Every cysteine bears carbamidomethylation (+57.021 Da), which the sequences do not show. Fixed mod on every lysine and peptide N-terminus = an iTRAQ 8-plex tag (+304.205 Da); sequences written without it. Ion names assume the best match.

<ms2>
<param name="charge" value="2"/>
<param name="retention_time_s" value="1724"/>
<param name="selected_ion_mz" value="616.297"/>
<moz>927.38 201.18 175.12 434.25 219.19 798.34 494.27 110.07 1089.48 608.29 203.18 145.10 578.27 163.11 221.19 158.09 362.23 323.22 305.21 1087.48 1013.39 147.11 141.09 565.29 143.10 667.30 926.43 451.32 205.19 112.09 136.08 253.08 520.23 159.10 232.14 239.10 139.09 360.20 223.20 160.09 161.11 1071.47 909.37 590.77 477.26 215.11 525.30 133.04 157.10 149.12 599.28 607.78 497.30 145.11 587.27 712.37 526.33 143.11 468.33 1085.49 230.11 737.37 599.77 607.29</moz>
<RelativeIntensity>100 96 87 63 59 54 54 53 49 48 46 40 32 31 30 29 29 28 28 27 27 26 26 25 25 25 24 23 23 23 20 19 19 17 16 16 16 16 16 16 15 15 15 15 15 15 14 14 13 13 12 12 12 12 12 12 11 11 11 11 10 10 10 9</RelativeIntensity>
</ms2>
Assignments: 175.12: y1, 232.14: y2, 360.20: y4, 520.23: y5, 667.30: y6, 798.34: y7, 434.25: b1, 565.29: b2, 712.37: b3, 158.09: y1-NH3, 215.11: y2-NH3, 607.29: prec-H2O²⁺, 607.78: prec-NH3²⁺, 112.09: Imm-R-NH3, 133.04: Imm-C(cam)
First choice: EMFCGAGR
Conf.: firm, 99%
Modifications: only the fixed ones | Formula: C44[13C]7H82N15[15N]O15S2 | Calculated mass: 1230.5792 Da | Intensity explained: 25% | Source protein: SPARC-like protein (A0A7D5R6B9) | Protein positions: 117-124 | Species: Penaeus vannamei | Residues the ladder does not order: G5-A6

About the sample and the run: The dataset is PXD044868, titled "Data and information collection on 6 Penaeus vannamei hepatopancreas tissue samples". Material from Penaeus vannamei was analysed. Sample conditions: material: hepatopancreas; treatment: white spot syndrome virus infection; time: 12 h post infection. The digesting enzyme was trypsin. MS instrument: Q Exactive HF.